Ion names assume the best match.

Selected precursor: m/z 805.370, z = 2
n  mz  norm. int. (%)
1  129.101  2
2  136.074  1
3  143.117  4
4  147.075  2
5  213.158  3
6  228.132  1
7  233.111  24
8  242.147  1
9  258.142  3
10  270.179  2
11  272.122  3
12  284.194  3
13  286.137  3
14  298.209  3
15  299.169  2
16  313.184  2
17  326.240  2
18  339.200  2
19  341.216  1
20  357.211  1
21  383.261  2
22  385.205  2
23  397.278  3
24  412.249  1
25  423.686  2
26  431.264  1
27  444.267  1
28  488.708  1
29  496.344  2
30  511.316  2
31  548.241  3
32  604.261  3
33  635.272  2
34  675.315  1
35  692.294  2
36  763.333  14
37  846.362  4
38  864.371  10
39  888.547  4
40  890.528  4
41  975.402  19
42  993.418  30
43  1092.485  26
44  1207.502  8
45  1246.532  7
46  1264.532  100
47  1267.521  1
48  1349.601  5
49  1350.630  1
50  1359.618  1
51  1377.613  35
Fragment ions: 233.111: y2 +VD | 548.241: b5 | 635.272: b6 +S | 692.294: b7 +G | 763.333: b8 +A | 864.371: b9 +T | 993.418: b10 +E | 1092.485: b11 +V | 1207.502: b12 +D | 604.261: b12 2+ | 1264.532: b13 +G | 1377.613: b14 +I | 385.205: y4-H2O | 846.362: b9-H2O | 423.686: b9-H2O 2+ | 975.402: b10-H2O | 1246.532: b13-H2O | 213.158: internal IV | 270.179: internal GIV | 272.122: internal VDG | 286.137: internal DGI
What it could be:
1) [-17.0265]-QLHADSGATEVDGIVD: firm
Formula: C67H104N18O28
Theoretical neutral mass: 1608.7267 Da
Matched intensity: 83%
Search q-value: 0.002
From protein: Neuropeptide-Like Protein (nlp-18, O62211)
Observed mass: 1608.725 Da
Residues the ladder does not order: Q1-D5, V15-D16

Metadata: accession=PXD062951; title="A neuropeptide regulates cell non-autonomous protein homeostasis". The sample comes from Caenorhabditis elegans. Sample details: material: whole worms (adult hermaphrodites); time: day 2 of adulthood; medium: liquid culture with E. coli OP50; extract: methanol/water/acetic acid peptide extract, delipidated, size-excluded, C18 desalted. Measurement was carried out with no protease digestion. These spectra were measured on Q Exactive.